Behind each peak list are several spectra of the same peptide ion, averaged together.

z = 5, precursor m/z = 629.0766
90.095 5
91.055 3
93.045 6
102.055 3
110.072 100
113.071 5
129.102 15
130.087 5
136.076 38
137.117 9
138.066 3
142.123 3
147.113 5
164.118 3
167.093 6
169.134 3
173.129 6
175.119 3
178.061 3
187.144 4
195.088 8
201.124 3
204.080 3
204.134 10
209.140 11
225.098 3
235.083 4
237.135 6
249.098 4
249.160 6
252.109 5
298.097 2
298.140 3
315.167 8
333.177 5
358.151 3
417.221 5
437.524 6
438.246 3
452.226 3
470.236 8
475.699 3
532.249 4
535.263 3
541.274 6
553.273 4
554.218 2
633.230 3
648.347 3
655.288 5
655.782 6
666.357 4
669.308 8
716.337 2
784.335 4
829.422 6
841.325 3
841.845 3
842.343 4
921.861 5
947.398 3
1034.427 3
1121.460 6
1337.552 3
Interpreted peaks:
147.113,y1
204.134,y2
333.177,y3
167.093,y3++
470.236,y4
541.274,y5
655.782,y11++
437.524,y11+++
841.845,y15++
921.861,y16++
553.273,b5
666.357,b6
829.422,b7
129.102,y1-H2O
130.087,y1-NH3
315.167,y3-H2O
452.226,y4-H2O
1034.427,y9-NH3
535.263,b5-H2O
648.347,b6-H2O
187.144,a2
173.129,SL-CO internal
195.088,GH internal
201.124,SL internal
225.098,HS internal
252.109,NH internal
298.097,HC(cam) internal
358.151,YGH internal
102.055,immonium E
110.072,immonium H
136.076,immonium Y
842.343,y15++ isotope
Shortlist:
1. LTNHSLYLYGHC(cam)AEGDCREDEHAHEGK [0.90]
PTMs: carbamidomethylation on C12; Formula: C131H193N41O46S2; Monoisotopic mass: 3140.3465 Da; Matched intensity: 68%; Bond coverage: 11 of 26; Taxon: Escherichia coli; Stretches of unproven order: L1-S5, L8-H11, A13-D16, C17-H22

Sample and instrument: The sample material stems from Escherichia coli. Fragmentation by HCD.